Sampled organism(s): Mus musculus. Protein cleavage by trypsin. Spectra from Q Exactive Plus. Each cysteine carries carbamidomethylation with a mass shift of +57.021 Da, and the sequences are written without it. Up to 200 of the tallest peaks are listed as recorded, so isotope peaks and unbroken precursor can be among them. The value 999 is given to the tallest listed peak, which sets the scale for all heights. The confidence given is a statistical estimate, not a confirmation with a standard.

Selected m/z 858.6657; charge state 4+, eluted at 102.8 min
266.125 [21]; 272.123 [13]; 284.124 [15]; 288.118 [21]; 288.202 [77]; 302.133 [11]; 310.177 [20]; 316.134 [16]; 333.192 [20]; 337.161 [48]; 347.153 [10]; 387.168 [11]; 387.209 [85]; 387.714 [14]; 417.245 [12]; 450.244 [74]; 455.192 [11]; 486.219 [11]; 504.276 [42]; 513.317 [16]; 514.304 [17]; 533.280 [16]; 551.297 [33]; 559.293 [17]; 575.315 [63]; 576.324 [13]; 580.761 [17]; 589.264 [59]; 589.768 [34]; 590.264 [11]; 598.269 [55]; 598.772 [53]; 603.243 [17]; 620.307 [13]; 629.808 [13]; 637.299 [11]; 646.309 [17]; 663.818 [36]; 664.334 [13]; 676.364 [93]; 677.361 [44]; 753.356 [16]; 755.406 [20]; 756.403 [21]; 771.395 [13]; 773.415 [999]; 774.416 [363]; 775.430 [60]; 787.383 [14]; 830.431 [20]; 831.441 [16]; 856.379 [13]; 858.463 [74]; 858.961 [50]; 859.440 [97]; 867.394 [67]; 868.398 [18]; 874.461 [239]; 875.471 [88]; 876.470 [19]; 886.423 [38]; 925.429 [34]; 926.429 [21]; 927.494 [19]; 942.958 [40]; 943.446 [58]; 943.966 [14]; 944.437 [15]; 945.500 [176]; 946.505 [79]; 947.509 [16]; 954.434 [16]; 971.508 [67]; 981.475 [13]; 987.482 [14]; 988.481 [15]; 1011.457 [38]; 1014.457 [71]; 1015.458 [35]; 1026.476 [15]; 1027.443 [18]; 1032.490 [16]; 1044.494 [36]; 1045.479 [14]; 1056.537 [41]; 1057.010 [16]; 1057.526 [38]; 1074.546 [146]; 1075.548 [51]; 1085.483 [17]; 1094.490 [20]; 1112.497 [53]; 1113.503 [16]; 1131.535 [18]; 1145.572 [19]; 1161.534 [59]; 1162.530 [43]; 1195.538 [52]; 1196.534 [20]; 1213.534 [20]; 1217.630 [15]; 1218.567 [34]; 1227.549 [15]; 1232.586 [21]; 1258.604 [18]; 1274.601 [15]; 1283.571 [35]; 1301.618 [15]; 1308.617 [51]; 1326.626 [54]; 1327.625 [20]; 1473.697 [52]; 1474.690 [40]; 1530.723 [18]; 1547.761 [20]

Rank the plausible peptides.
AHGALTSDNSGTTLFGKPEPMSSAEATPTASEIR
Reliability: almost certain, 99%

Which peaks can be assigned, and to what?
773.415 -> y7, 774.416 -> y7 13C, 874.461 -> y8, 945.500 -> y9, 1074.546 -> y10, 676.364 -> y6, 875.471 -> y8 13C, 387.209 -> y7(2+), 946.505 -> y9 13C, 288.202 -> y2, 450.244 -> b5, 867.394 -> b9, 575.315 -> y5, 598.269 -> b13-H2O(2+), 1326.626 -> b14, 1112.497 -> b12, 598.772 -> b13-H2O(2+) 13C, 1473.697 -> b15, 1195.538 -> b13-H2O, 1075.548 -> y10 13C, 1308.617 -> b14-H2O, 337.161 -> b4, 677.361 -> y6 13C, 504.276 -> y4, 1056.537 -> y10-H2O, 942.958 -> b19(2+), 1474.690 -> b15 13C, 1011.457 -> b11, 1057.526 -> y10-NH3, 1044.494 -> y20-H2O(2+), 663.818 -> b14(2+), 551.297 -> b6, 756.403 -> y7-NH3, 926.429 -> a10, 288.118 -> internal SAE, 266.125 -> b3, 755.406 -> y7-H2O, 333.192 -> internal FGK, 1213.534 -> b13, 1327.625 -> b14 13C, 1094.490 -> b12-H2O, 1196.534 -> b13-H2O 13C, 1547.761 -> y15, 876.470 -> y8 13C2, 927.494 -> y9-H2O, 1145.572 -> y11, 1530.723 -> b16, 868.398 -> b9 13C, 603.243 -> internal PMSSAE, 947.509 -> y9 13C2, 954.434 -> b10, 316.134 -> internal PMS, 533.280 -> b6-H2O, 753.356 -> b8, 1057.010 -> b21(2+), 1032.490 -> y30(3+), 1113.503 -> b12 13C, 1301.618 -> y13-H2O, 1274.601 -> y25-NH3(2+), 284.124 -> internal EAT-H2O, 387.714 -> y7(2+) 13C, 620.307 -> b7-H2O, 272.123 -> internal AEA, 417.245 -> y3, 302.133 -> internal EAT, 486.219 -> internal PTASE, 455.192 -> internal PEPM, 347.153 -> internal SGTT

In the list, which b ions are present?
b3, b4, b5, b6, b8, b9, b10, b11, b12, b13, b14, b15, b16, b19 and b21.